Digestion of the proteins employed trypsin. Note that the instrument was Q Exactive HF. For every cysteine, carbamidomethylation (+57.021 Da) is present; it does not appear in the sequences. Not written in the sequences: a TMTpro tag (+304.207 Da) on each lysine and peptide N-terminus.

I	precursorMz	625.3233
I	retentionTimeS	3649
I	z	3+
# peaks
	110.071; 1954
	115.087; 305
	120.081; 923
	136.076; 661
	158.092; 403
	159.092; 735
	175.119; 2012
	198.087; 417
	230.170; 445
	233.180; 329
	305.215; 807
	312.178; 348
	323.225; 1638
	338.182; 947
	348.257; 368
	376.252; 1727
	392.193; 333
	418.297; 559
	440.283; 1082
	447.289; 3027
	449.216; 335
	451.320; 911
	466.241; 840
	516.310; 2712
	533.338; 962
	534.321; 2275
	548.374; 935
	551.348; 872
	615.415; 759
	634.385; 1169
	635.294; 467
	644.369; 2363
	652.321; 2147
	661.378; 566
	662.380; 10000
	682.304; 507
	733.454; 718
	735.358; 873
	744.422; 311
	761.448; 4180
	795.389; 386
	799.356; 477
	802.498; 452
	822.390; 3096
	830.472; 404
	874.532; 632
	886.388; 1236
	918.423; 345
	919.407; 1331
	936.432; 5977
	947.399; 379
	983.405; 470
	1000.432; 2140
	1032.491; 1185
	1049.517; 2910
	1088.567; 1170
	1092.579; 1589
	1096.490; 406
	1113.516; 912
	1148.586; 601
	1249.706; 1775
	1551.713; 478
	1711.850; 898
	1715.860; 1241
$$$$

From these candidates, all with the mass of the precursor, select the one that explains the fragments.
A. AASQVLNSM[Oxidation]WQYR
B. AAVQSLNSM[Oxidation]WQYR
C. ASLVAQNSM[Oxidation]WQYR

AASQVLNSM[Oxidation]WQYR, option A. Ion matches (b and y): 14 for A, 12 for B and 9 for C.

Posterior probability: 0.99
Ions assigned:
662.380,b4
936.432,y7-CH4SO
761.448,b5
822.390,y6-CH4SO
447.289,b2
1049.517,y8-CH4SO
516.310,b3-H2O
644.369,b4-H2O
534.321,b3
652.321,y4
1000.432,y7
175.119,y1
376.252,b1
886.388,y6
634.385,a4
338.182,y2
1113.516,y8
735.358,y5-CH4SO
466.241,y3
305.215,whole tag
159.092,W immonium
733.454,a5
136.076,Y immonium
874.532,b6
1148.586,y9-CH4SO
799.356,y5
983.405,y7-NH3
635.294,y4-NH3
1096.490,y8-NH3
158.092,y1-NH3
348.257,a1
449.216,y3-NH3
744.422,b5-NH3